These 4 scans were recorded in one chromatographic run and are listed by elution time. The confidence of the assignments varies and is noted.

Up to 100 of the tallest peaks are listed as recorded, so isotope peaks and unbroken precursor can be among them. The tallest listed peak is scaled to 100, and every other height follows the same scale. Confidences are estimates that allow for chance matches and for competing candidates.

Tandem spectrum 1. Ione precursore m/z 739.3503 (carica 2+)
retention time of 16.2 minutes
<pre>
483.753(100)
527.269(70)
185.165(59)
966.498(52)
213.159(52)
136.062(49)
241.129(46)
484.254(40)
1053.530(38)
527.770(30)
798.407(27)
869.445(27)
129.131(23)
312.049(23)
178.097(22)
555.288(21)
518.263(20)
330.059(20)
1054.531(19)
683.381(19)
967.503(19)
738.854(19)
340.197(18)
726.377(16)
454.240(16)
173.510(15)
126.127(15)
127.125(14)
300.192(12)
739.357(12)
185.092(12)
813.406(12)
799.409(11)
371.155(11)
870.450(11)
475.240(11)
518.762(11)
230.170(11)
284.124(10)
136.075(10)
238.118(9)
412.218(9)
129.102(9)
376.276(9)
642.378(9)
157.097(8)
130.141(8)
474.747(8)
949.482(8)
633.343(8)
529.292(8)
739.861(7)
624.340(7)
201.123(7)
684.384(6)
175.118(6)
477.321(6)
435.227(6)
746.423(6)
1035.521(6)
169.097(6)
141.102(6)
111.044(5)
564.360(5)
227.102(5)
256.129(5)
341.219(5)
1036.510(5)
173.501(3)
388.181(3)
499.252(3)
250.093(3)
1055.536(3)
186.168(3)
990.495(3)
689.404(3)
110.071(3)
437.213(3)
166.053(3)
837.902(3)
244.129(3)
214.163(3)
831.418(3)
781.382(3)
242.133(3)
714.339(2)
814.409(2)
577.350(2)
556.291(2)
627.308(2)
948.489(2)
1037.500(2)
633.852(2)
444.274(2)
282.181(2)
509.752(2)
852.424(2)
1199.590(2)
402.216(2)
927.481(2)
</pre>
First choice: unidentified

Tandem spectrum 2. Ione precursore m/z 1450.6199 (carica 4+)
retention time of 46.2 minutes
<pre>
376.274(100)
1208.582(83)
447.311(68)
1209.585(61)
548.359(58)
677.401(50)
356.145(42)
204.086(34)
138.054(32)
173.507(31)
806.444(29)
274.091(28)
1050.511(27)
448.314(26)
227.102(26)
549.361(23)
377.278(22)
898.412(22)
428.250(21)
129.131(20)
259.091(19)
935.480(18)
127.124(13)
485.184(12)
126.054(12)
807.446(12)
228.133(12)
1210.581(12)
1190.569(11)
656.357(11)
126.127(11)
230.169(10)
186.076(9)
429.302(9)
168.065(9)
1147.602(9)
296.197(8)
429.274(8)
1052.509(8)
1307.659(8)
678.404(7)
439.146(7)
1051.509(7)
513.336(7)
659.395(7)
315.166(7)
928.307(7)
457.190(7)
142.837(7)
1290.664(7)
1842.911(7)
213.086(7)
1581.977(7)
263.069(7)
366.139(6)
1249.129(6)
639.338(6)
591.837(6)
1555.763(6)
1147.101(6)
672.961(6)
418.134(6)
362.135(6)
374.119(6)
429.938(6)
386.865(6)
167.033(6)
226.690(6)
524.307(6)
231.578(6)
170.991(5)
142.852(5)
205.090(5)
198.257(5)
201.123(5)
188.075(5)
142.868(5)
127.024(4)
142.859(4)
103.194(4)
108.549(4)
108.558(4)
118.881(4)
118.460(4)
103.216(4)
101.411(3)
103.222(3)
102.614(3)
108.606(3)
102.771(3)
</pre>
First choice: not identified

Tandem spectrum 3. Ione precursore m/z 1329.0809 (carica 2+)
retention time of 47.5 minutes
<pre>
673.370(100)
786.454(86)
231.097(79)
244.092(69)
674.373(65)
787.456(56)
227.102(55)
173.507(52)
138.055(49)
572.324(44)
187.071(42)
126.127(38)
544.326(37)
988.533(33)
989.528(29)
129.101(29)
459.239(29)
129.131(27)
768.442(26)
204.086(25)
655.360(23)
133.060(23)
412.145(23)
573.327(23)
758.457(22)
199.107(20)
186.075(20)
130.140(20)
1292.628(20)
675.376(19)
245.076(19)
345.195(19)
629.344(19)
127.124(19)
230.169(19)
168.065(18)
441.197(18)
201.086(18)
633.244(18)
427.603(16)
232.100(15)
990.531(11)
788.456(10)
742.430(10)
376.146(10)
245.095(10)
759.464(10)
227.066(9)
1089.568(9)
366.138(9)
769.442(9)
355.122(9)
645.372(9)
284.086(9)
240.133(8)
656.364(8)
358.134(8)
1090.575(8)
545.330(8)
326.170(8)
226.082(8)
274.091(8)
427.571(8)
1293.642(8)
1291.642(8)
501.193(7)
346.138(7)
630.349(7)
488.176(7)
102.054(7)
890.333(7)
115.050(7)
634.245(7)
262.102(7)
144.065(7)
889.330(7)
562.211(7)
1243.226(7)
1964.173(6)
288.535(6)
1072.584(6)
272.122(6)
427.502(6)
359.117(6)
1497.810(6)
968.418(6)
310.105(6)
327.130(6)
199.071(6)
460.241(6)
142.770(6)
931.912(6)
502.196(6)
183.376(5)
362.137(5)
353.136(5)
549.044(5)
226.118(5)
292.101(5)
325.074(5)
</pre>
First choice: no reliable match

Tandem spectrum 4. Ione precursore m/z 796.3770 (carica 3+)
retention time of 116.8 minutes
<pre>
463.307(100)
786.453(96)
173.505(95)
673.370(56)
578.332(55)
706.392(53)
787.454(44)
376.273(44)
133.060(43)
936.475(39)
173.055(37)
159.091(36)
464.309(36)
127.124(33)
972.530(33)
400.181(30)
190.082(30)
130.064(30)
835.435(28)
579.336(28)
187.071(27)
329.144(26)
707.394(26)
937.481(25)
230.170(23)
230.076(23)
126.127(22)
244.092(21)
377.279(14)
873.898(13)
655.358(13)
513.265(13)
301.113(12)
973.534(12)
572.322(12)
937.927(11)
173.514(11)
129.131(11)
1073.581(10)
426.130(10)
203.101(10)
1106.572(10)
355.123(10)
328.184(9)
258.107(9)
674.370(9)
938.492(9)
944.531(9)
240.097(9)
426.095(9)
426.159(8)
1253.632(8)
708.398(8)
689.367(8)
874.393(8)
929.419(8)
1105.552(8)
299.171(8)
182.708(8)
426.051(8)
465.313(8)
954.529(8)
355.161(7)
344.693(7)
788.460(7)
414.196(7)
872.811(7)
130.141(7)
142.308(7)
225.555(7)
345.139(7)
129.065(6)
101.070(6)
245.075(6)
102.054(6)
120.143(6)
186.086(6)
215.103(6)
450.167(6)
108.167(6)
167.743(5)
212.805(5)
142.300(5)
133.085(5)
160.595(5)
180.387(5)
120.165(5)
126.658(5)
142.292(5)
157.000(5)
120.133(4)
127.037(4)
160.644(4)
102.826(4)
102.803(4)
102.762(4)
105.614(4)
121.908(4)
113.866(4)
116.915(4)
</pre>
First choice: unknown

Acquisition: The material is from Homo sapiens. SDS lysis of frozen tumour tissue, pooling per subgroup, trypsin digestion, TMT 4-plex labelling, basic pH RP fractionation into 12 fractions, TiO2 phosphopeptide enrichment; nanoLC-MS/MS on Orbitrap Fusion/Velos, HCD, data-dependent. Sample details: material: pituitary tumour tissue; clinical group: non-functioning pituitary tumour; extract: TiO2 phosphopeptide enrichment; tmt channels: non-invasive/non-recurrent (126), invasive (127, 129), recurrent (130); fraction: bRPLC fraction 12. Digestion protease: trypsin. Fragmentation type: HCD.